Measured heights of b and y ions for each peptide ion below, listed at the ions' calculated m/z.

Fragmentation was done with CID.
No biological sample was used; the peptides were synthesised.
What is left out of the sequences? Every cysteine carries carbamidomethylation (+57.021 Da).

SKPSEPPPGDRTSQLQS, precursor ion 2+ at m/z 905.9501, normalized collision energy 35
313.187  0.89 b3, 347.193  0.42 y3, 400.219  0.51 b4, 410.714  0.45 b8++, 439.224  0.15 b9++, 475.251  0.73 y4,
496.244  0.17 y9++, 529.262  10.92 b5, 544.770  0.33 y10++, 562.283  1.20 y5, 593.297  4.32 y11++, 625.312  1.42 b12++,
626.314  2.99 b6, 641.823  55.86 y12++, 663.331  0.82 y6, 668.828  0.51 b13++, 706.344  2.18 y13++, 723.367  0.72 b7,
732.857  2.82 b14++, 789.400  12.07 b15++, 798.387  100.00 y15++, 819.432  16.58 y7, 820.420  6.45 b8, 853.429  20.39 b16++,
862.434  6.35 y16++, 877.441  0.32 b9, 934.459  0.98 y8, 991.480  1.99 y9, 992.468  8.11 b10, 1088.533  5.98 y10,
1148.569  0.79 b11, 1185.586  13.66 y11, 1249.617  2.19 b12, 1282.639  91.50 y12, 1336.649  0.08 b13, 1411.681  2.34 y13,
1464.708  0.39 b14, 1498.713  1.46 y14, 1577.792  0.60 b15, 1595.766  5.80 y15

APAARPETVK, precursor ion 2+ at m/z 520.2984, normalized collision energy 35
147.113  2.99 y1, 169.097  4.71 b2, 234.140  1.02 b5++, 240.134  14.01 b3, 246.181  36.69 y2, 282.666  0.36 b6++,
287.166  0.41 y5++, 311.171  7.91 b4, 347.188  20.80 b7++, 347.229  20.80 y3, 365.216  1.89 y6++, 397.711  13.95 b8++,
400.735  3.38 y7++, 436.253  17.82 y8++, 447.246  28.52 b9++, 467.272  17.42 b5, 476.271  23.73 y4, 484.780  91.55 y9++,
564.325  7.29 b6, 573.324  18.18 y5, 693.368  44.19 b7, 729.425  10.19 y6, 794.416  75.59 b8, 800.462  19.29 y7,
871.500  28.32 y8, 893.484  100.00 b9, 968.552  6.00 y9

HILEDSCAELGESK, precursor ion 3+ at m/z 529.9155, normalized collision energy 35
147.113  0.08 y1, 182.097  0.64 y3++, 234.145  16.87 y2, 247.142  1.43 b4++, 251.150  3.32 b2, 267.150  1.24 y5++,
304.656  1.34 b5++, 331.671  8.00 y6++, 348.172  16.98 b6++, 363.187  9.20 y3, 364.234  7.61 b3, 367.190  13.70 y7++,
420.209  100.00 y4, 428.187  13.57 b7++, 447.205  28.76 y8++, 463.705  30.18 b8++, 493.277  12.00 b4, 533.293  1.80 y5,
548.235  2.08 y10++, 584.769  47.09 b10++, 608.304  10.96 b5, 612.756  5.41 y11++, 613.280  27.51 b11++, 662.336  37.72 y6,
669.298  10.71 y12++, 677.801  28.34 b12++, 695.336  34.30 b6, 721.317  16.11 b13++, 733.373  35.21 y7, 855.367  14.25 b7,
893.403  7.82 y8, 926.404  6.49 b8, 1055.446  12.19 b9, 1168.530  0.53 b10

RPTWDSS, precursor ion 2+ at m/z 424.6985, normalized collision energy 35
193.082  20.28 y2, 254.161  65.67 b2, 271.148  0.59 b4++, 308.109  13.33 y3, 355.209  17.92 b3, 372.177  89.45 b6++,
494.188  7.80 y4, 541.288  30.91 b4, 595.236  28.49 y5, 656.315  48.95 b5, 692.289  0.62 y6, 743.347  100.00 b6

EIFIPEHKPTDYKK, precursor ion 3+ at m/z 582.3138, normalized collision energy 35
243.134  1.18 b2, 275.208  0.11 y2, 277.153  0.03 y4++, 376.203  1.25 y6++, 390.202  0.91 b3, 438.271  3.48 y3,
440.250  1.05 y7++, 503.286  0.86 b4, 508.780  3.43 y8++, 546.298  0.07 b9++, 573.301  1.17 y9++, 600.339  0.02 b5,
621.828  100.00 y10++, 654.335  1.06 b11++, 654.346  1.06 y5, 678.370  6.32 y11++, 729.382  0.10 b6, 735.867  0.16 b12++,
751.904  29.08 y12++, 799.914  5.33 b13++, 866.441  0.09 b7, 879.493  0.17 y7, 994.536  0.12 b8, 1016.552  0.25 y8,
1307.663  0.01 b11

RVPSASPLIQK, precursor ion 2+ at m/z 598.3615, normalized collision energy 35
256.153  3.40 b5++, 256.177  3.40 b2, 275.171  11.88 y2, 343.216  0.65 y6++, 348.195  9.33 b7++, 353.230  1.50 b3,
388.255  10.61 y3, 404.737  10.24 b8++, 422.250  0.79 y8++, 440.262  1.50 b4, 461.279  9.16 b9++, 470.777  1.63 y9++,
501.340  1.55 y4, 511.299  6.84 b5, 520.311  1.62 y10++, 525.309  4.78 b10++, 598.331  0.08 b6, 598.392  0.08 y5,
685.424  4.17 y6, 695.383  1.31 b7, 756.461  1.80 y7, 808.468  66.46 b8, 843.493  0.47 y8, 921.552  100.00 b9,
940.546  10.60 y9, 1039.615  5.69 y10, 1049.610  39.23 b10

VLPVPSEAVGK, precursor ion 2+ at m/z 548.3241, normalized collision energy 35
204.134  0.12 y2, 213.160  4.80 b2, 303.203  0.05 y3, 310.213  0.42 b3, 344.187  0.49 y7++, 374.240  0.10 y4,
393.721  0.03 y8++, 409.281  1.94 b4, 442.248  100.00 y9++, 498.790  0.91 y10++, 503.282  0.02 y5, 506.334  0.04 b5,
590.314  0.06 y6, 593.366  0.02 b6, 687.367  11.76 y7, 722.408  0.04 b7, 786.436  0.50 y8, 793.445  0.05 b8,
883.488  24.88 y9, 892.514  0.26 b9, 949.535  0.02 b10, 996.572  0.01 y10